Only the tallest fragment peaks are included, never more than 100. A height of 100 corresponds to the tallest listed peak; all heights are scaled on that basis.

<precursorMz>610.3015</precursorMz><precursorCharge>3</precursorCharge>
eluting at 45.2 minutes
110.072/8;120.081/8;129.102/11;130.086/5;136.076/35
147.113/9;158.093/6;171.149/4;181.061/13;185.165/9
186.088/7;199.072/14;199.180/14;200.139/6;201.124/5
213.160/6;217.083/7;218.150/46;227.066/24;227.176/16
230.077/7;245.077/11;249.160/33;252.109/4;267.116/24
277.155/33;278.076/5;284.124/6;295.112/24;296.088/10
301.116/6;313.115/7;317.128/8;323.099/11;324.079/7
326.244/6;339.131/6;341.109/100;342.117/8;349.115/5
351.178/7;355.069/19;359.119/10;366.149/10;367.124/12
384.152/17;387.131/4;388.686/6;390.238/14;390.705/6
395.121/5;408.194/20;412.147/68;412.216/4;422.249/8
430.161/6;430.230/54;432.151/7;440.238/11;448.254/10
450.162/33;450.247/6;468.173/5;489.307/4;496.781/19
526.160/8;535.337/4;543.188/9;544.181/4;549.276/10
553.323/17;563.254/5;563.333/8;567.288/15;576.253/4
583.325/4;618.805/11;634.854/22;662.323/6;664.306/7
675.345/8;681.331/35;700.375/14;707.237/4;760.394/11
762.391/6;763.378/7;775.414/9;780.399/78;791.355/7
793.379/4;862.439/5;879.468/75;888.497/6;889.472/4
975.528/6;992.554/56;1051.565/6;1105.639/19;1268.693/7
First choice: EDNAMYLLVVNHPDAK 0.99
PTMs: none
Monoisotopic mass: 1827.8825 Da
Precursor mass error: +0.1 ppm
Share of listed intensity explained: 77%
Cleavages seen: 13 of 15
Protein's organism: Homo sapiens
Measured neutral mass: 1827.883 Da
Order not fixed by the main ion series: E1-D2, P13-D14
Matched peaks: 147.113 -> y1; 218.150 -> y2; 430.230 -> y4; 567.288 -> y5; 681.331 -> y6; 780.399 -> y7; 390.705 -> y7^2+; 879.468 -> y8; 440.238 -> y8^2+; 992.554 -> y9; 496.781 -> y9^2+; 1105.639 -> y10; 553.323 -> y10^2+; 1268.693 -> y11; 634.854 -> y11^2+; 700.375 -> y12^2+; 245.077 -> b2; 359.119 -> b3; 430.161 -> b4; 129.102 -> y1-H2O; 130.086 -> y1-NH3; 200.139 -> y2-H2O; 201.124 -> y2-NH3; 412.216 -> y4-H2O; 549.276 -> y5-H2O; 664.306 -> y6-NH3; 762.391 -> y7-H2O; 763.378 -> y7-NH3; 862.439 -> y8-NH3; 975.528 -> y9-NH3; 227.066 -> b2-H2O; 341.109 -> b3-H2O; 412.147 -> b4-H2O; 543.188 -> b5-H2O; 707.237 -> b6-NH3; 217.083 -> a2; 158.093 -> int. NA-CO; 185.165 -> int. LV-CO; 186.088 -> int. NA; 199.180 -> int. LL-CO; 213.160 -> int. LV; 227.176 -> int. LL; 230.077 -> int. DN; 249.160 -> int. YL-CO; 252.109 -> int. NH; 267.116 -> int. MY-CO; 277.155 -> int. YL; 284.124 -> int. PDA; 295.112 -> int. MY; 301.116 -> int. DNA; 317.128 -> int. NAM; 326.244 -> int. LLV; 351.178 -> int. VNH; 366.149 -> int. AMY; 390.238 -> int. YLL; 408.194 -> int. MYL; 450.247 -> int. VVNH; 489.307 -> int. YLLV; 110.072 -> Imm-H; 136.076 -> Imm-Y

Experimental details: This one is from Homo sapiens. Fragmented by HCD.